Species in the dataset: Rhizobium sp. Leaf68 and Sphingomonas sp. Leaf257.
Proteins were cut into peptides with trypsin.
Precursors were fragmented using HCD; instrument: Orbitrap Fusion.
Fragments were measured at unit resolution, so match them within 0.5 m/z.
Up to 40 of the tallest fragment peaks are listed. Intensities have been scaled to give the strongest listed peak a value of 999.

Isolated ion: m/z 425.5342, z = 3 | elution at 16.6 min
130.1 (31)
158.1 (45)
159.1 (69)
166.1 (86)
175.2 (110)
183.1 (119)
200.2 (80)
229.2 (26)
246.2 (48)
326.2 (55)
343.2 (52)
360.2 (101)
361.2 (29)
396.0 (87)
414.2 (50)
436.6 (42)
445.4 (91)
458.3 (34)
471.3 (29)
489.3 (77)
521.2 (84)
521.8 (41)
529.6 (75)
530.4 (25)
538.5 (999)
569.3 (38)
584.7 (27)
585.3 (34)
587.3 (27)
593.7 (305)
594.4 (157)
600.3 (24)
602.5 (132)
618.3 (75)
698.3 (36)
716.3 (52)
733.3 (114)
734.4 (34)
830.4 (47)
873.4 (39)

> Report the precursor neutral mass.
1273.581 Da, obtained as 3 × (m/z − 1.00728).

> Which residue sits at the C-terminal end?
Arginine (R)

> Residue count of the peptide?
Peptide length = 10 residues.

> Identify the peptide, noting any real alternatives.
AQWRDEENAR, firm

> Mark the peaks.
158.1  y_1-NH3
159.1  immonium W
175.2  y_1
183.1  b_2-NH3
200.2  b_2
229.2  y_2-NH3
246.2  y_2
343.2  y_3-NH3
360.2  y_3
361.2  y_3 M+1
396.0  y_9-H2O³⁺
445.4  y_7²⁺
458.3  b_7²⁺
471.3  y_4-H2O
489.3  y_4
538.5  y_8²⁺
593.7  y_9-H2O²⁺ or y_9-NH3²⁺
600.3  y_5-H2O
602.5  y_9²⁺
618.3  y_5
716.3  y_6-NH3
733.3  y_6
734.4  y_6 M+1

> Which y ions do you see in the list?
y1, y2, y3, y4, y5, y6, y7, y8 and y9.